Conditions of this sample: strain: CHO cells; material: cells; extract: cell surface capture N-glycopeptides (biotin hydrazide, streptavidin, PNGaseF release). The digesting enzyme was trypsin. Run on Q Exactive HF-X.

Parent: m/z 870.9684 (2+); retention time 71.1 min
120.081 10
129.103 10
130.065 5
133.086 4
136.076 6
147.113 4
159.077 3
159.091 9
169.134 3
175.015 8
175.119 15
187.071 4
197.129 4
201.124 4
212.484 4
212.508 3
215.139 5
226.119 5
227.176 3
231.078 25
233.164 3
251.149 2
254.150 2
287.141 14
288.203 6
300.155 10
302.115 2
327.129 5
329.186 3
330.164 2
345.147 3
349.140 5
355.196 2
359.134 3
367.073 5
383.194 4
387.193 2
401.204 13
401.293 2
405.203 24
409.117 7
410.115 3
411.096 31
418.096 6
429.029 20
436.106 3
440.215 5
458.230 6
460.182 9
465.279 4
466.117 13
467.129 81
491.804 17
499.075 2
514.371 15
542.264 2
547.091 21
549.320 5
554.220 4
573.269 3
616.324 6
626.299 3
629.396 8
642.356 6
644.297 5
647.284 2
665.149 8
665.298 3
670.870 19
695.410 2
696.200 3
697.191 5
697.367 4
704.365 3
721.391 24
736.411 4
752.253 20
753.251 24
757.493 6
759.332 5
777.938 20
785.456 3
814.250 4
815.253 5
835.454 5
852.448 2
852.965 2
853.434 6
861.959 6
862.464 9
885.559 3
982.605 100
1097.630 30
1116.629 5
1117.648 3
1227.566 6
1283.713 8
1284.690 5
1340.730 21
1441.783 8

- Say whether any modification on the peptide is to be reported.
  Yes. To be listed: deamidation on N2.

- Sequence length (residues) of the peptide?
  15 residues long.

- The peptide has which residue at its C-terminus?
  R (arginine).

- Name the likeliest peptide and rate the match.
  AN[Deamidated]LTGWDPQKDLILR (0.99)

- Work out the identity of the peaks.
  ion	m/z
y1	175.119
y2	288.203
y3	401.293
y4	514.371
y5	629.396
y6	757.493
y7	885.559
y8	982.605
y8++	491.804
y9	1097.630
y9++	549.320
y10	1283.713
y10++	642.356
y11	1340.730
y11++	670.870
y12	1441.783
y12++	721.391
y13++	777.938
y14++	835.454
b2	187.071
b3	300.155
b4	401.204
b5	458.230
b6	644.297
b7	759.332
b11	1227.566
b4-H2O	383.194
b5-H2O	440.215
b6-H2O	626.299
a2	159.077
precursor-H2O++	861.959
precursor-NH3++	862.464
int LT-H2O	197.129
int LT	215.139
int PQ	226.119
int LI	227.176
int WD	302.115
int N[Deamidated]LT	330.164
int GWD	359.134
int TGWD	460.182
int PQKDLI	695.410
imm(W)	159.091

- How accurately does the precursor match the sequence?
  The computed m/z is 870.9676; the error is therefore +0.9 ppm.

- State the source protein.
  Tyrosine-protein kinase receptor TYRO3 (A0A8C2LIX1), residues 369 to 383 (not unique: other genes encoding it, 3).